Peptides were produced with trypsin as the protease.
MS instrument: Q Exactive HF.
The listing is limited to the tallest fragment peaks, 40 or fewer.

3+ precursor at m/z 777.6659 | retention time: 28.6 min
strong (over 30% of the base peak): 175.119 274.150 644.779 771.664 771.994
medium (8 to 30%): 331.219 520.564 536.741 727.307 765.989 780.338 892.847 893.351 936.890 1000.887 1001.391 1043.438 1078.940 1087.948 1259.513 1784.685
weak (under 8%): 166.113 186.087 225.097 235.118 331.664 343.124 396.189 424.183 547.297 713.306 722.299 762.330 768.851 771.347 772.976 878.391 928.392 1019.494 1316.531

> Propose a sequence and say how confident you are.
1. [Gln->pyro-Glu]-QGSSVSQDRDSEGHSEDSERR | 99%

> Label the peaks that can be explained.
y2++ (166.113); y1 (175.119); internal-HS (225.097); y4++ (274.150); y2 (331.219); y5++ (331.664); b4 (343.124); y6++ (396.189); b5-H2O (424.183); y9++ (536.741); y4 (547.297); y11++ (644.779); b14++ (727.307); parent-H2O+++ (771.664); parent-NH3+++ (771.994); y13++ (780.338); y7 (878.391); b17++ (892.847); b17++ 13C (893.351); y16-NH3++ (936.890); b19++ (1000.887); b19++ 13C (1001.391); b10 (1043.438); b20++ (1078.940); b12 (1259.513); b13 (1316.531); b17 (1784.685)

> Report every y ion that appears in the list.
y1, y2, y4, y5, y6, y7, y9, y11 and y13.